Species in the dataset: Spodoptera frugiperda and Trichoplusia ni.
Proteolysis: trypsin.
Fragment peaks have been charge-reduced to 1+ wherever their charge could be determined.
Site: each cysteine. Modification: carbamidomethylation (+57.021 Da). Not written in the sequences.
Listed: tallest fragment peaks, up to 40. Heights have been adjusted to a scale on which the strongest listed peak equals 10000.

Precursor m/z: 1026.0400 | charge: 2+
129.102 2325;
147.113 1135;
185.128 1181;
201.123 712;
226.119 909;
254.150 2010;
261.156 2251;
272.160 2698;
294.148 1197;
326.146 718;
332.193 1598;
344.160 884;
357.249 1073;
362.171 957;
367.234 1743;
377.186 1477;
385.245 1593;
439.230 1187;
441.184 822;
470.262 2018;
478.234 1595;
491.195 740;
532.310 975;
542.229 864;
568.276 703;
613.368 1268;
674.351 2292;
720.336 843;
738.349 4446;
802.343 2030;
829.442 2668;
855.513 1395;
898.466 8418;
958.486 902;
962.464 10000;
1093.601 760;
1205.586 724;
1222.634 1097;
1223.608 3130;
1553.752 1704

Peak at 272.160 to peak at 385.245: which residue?
Observed 113.085, residue mass 113.084, matched to leucine or isoleucine (L/I).

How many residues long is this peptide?
A total of 20 residues.

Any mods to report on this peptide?
Modifications to report: none.

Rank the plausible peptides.
LASLIGSSVHQEPAESLANK, 99%

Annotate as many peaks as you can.
129.102 (y1-H2O), 147.113 (y1), 185.128 (b2), 254.150 (b3-H2O), 261.156 (y2), 272.160 (b3), 332.193 (y3), 357.249 (a4), 367.234 (b4-H2O), 385.245 (b4), 532.310 (y5), 829.442 (y8), 958.486 (y9), 1093.601 (b11), 1205.586 (y11-H2O), 1222.634 (b12), 1223.608 (y11), 1553.752 (y15)

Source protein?
Piwi-like protein Ago3 (LOC126910677, A0A9R0ETS3, Spodoptera frugiperda), residues 907 to 926 (other genes whose proteins hold it: 1).

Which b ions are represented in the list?
b2, b3, b4, b11 and b12.